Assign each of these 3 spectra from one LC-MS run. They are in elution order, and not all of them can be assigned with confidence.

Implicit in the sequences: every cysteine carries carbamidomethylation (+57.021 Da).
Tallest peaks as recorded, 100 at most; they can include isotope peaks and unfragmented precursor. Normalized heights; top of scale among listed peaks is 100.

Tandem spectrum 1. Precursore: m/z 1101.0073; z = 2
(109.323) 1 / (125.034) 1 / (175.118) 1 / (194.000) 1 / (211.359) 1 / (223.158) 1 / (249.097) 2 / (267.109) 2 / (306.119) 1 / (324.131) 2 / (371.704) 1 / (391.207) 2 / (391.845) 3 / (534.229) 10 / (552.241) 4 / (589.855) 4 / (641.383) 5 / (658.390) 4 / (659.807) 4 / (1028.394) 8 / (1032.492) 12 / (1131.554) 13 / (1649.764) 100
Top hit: EHGIDPSGNYVGDSDLQLER
Est. probability: 90%
Alternative assignments: n/a
Theoretical neutral mass: 2200.0033 Da | Share of listed intensity explained: 83% | Protein match: Tubulin beta-3 chain (TUBB3, Q2T9S0) | Species: Bos taurus
What each peak is: y1 at 175.118 | b2-H2O at 249.097 | b2 at 267.109 | b3-H2O at 306.119 | b3 at 324.131 | b5-H2O at 534.229 | b5 at 552.241 | y5 at 658.390 | y9 at 1032.492 | y10 at 1131.554 | y15 at 1649.764

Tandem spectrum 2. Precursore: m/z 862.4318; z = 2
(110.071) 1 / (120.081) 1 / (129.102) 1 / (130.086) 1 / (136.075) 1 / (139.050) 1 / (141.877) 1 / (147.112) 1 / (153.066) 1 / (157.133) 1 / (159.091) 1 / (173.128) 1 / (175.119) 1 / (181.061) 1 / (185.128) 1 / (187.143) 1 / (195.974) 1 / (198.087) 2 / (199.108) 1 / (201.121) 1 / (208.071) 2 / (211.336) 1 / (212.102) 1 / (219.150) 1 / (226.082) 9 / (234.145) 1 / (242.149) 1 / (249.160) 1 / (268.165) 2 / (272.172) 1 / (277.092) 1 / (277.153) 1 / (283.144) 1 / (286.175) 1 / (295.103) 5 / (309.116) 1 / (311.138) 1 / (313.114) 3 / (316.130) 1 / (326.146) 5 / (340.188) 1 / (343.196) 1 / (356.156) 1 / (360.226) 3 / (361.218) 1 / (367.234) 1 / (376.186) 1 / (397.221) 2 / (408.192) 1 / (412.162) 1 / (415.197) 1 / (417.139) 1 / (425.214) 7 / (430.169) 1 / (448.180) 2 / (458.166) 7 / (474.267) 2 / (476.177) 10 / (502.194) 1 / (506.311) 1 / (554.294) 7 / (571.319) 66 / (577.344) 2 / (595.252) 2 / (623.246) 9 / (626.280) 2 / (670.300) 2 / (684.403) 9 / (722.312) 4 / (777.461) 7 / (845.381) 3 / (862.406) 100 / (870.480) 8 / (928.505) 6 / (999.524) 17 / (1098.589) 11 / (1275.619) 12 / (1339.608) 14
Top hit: unassigned

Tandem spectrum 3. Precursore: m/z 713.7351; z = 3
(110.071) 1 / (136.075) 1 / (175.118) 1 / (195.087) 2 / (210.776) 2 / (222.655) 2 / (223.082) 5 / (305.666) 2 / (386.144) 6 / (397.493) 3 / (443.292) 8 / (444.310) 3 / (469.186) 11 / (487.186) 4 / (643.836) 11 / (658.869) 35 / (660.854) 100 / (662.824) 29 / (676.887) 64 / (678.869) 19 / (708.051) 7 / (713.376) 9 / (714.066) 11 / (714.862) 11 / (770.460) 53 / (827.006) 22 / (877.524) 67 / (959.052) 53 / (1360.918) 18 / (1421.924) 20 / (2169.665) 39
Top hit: [+27.9949]-GHYTIGKEIIDLVLDRIR
Est. probability: 20%
Alternative assignments: [+27.9949]-GHYTIGKELIDLVLDRIR - 20%
These differ only by I and L, which have the same mass.
What each peak is under the best match: immonium H at 110.071 | immonium Y at 136.075 | y1 at 175.118 | a2 at 195.087 | y3^2 at 222.655 | b2 at 223.082 | b3 at 386.144 | y3 at 444.310 | b4-H2O at 469.186 | b4 at 487.186 | parent-NH3^3 at 708.051 | y13^2 at 770.460 | y14^2 at 827.006 | y15^2 at 877.524 | y16^2 at 959.052

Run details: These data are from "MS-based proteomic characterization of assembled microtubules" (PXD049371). The sample is from Bos taurus. Sample details: material: assembled microtubules from brain tubulin; treatment: assembly with GDP-tubulin. Proteins were proteolysed with trypsin. Acquisition was done on Q Exactive HF.